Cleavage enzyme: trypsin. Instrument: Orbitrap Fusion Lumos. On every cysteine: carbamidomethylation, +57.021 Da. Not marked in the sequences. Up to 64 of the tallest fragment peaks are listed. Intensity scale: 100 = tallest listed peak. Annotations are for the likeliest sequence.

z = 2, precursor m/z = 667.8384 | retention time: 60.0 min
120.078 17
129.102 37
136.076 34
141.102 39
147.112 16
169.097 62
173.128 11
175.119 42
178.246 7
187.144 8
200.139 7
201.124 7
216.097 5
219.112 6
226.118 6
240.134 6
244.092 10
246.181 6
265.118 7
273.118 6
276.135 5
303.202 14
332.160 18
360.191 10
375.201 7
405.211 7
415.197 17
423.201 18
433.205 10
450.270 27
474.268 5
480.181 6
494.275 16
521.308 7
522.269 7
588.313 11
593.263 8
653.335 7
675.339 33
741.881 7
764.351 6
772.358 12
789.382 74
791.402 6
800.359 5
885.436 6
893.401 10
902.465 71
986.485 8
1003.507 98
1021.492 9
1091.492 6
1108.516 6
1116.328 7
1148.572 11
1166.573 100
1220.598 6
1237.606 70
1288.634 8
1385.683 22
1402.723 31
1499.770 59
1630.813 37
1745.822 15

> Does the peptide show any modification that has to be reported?
No, there is none to report.

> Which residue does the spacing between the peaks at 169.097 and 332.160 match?
The spacing of 163.063 matches tyrosine (Y), whose residue mass is 163.063.

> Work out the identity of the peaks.
y1 +R (175.119), y4 +ALD (474.268), y5 +N (588.313), y6 +S (675.339), y7 +N (789.382), y8 +L (902.465), y9 +T (1003.507), y10 +Y (1166.573), y11 +A (1237.606), b2 +PA (169.097), b3 +Y (332.160), b4 +T (433.205), y2-17 (273.118), y7-17 (772.358), y8-17 (885.436), y9-17 (986.485), y10-18 (1148.572), y11-17 (1220.598), b4-18 (415.197), a2 (141.102), a4 (405.211), int YT (265.118), imm Y (136.076)

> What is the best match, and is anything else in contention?
PAYTLNSNALDR [0.99]

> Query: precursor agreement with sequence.
Calc. m/z 667.8386, error -0.3 ppm.